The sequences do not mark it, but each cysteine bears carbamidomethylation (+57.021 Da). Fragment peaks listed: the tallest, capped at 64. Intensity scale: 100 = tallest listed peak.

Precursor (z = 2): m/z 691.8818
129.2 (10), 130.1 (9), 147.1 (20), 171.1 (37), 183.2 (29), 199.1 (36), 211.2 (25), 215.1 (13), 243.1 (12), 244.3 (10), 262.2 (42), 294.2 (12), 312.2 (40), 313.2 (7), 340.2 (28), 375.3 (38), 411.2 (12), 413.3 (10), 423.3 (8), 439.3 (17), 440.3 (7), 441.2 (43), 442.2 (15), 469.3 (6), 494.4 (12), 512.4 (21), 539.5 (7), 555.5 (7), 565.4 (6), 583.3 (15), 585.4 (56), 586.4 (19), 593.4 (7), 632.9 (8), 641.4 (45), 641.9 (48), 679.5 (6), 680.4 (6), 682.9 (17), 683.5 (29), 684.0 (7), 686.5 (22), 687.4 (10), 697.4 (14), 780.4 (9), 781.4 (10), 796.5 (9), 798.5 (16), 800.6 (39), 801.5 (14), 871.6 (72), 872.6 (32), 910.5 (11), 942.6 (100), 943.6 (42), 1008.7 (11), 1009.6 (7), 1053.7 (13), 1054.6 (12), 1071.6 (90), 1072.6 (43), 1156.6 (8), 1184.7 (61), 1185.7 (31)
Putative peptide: TPLEAANTPILDK (confidence 99%)
PTMs: none; Calculated mass: 1381.7453 Da; Share of listed intensity explained: 78%; Bond coverage: 11 of 12; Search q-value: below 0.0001; Taxon: Nitrosopumilus maritimus; Order taken from the database: P9-I10
Peak labels:
* 147.1 = y1
* 262.2 = y2
* 375.3 = y3
* 585.4 = y5
* 686.5 = y6
* 800.6 = y7
* 871.6 = y8
* 942.6 = y9
* 1071.6 = y10
* 1184.7 = y11
* 641.4 = y12 2+
* 199.1 = b2
* 312.2 = b3
* 441.2 = b4
* 512.4 = b5
* 583.3 = b6
* 697.4 = b7
* 798.5 = b8
* 1008.7 = b10
* 129.2 = y1-H2O
* 1053.7 = y10-H2O
* 294.2 = b3-H2O
* 423.3 = b4-H2O
* 494.4 = b5-H2O
* 565.4 = b6-H2O
* 679.5 = b7-H2O
* 780.4 = b8-H2O
* 781.4 = b8-NH3
* 171.1 = a2
* 413.3 = a4
* 555.5 = a6
* 682.9 = p-H2O 2+
* 442.2 = b4 isotope
* 586.4 = y5 isotope
* 687.4 = y6 isotope
* 801.5 = y7 isotope
* 872.6 = y8 isotope
* 943.6 = y9 isotope
* 1009.6 = b10 isotope
* 1072.6 = y10 isotope
* 1185.7 = y11 isotope

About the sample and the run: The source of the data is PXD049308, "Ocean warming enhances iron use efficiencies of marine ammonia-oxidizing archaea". The sample derives from Nitrosopumilus maritimus SCM1. Sample conditions: strain: SCM1; material: whole cells; medium: trace metal clean medium with 1 mM ammonia. Protease used: trypsin. The instrument in this experiment was Orbitrap Fusion. The fragment scans are low resolution (about ±0.5 m/z).